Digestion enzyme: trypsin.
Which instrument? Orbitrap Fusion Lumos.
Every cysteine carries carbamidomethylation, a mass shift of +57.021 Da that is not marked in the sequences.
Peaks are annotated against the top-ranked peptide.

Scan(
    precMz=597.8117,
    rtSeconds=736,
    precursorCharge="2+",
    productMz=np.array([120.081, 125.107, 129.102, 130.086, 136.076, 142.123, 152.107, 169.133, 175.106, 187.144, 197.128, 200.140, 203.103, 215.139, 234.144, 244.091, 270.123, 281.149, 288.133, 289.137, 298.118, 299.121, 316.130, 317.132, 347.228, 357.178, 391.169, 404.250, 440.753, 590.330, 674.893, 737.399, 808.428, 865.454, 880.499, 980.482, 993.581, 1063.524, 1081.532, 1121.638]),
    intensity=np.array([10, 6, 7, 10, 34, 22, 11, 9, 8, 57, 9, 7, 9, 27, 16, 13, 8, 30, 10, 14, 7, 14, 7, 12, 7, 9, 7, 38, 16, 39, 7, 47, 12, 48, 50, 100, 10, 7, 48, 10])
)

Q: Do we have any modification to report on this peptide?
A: No, there is none to report.

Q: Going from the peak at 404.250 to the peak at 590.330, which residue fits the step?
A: They sit 186.080 apart, and that matches tryptophan (W) (residue mass 186.079).

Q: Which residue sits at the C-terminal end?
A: K, lysine.

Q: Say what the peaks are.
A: 120.081 F immonium | 129.102 y1-H2O | 130.086 y1-NH3 | 187.144 a2 | 197.128 b2-H2O | 215.139 b2 | 234.144 y2 | 244.091 int. DGA | 347.228 y3 | 404.250 y4 | 590.330 y5 | 737.399 y6 | 808.428 y7 | 865.454 y8 | 980.482 y9 | 1063.524 y10-H2O | 1081.532 y10

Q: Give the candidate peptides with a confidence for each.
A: LTDGAFWGLSK
Est. probability: 99%
Other contenders: nothing close